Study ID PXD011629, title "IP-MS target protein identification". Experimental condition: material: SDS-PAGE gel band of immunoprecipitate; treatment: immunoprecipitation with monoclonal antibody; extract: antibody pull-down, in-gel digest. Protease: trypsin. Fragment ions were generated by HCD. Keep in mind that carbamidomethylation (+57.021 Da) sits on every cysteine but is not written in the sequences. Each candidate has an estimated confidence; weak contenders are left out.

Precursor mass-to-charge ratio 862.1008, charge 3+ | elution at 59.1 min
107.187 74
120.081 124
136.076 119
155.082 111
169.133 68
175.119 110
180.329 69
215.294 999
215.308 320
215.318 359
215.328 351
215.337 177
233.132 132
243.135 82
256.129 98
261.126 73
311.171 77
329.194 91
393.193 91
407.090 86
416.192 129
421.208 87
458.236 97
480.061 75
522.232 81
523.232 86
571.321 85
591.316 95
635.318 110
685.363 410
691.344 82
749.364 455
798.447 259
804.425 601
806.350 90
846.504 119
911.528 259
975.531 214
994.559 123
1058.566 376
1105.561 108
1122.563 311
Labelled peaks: [(175.12, "y(1)+"), (393.19, "y(3)+"), (522.23, "y(4)+"), (635.32, "y(5)+"), (749.36, "y(6)+"), (975.53, "y(8)+"), (1122.56, "y(9)+"), (311.17, "b(4)+"), (691.34, "b(8)+"), (804.43, "b(9)+"), (1105.56, "b(12)+"), (329.19, "y(3)-CH4SO+"), (458.24, "y(4)-CH4SO+"), (571.32, "y(5)-CH4SO+"), (685.36, "y(6)-CH4SO+"), (798.45, "y(7)-CH4SO+"), (911.53, "y(8)-CH4SO+"), (1058.57, "y(9)-CH4SO+"), (416.19, "int PGFN"), (421.21, "int PPPE"), (591.32, "int PPPEGL"), (120.08, "F immonium")]
Candidate: VGGPPPEGLPGFNSGVM[+15.9949]LLNLEAM[+15.9949]R (fairly high)
PTMs: oxidation on M17 and oxidation on M24
Molecular formula: C113H182N30O35S2
Mass error: -0.8 ppm
Cleavages seen: 11 of 24
Neutral mass: 2583.281 Da
Stretches of unproven order: V1-P4, P5-G8, P10-F12, N13-V16, A23-M24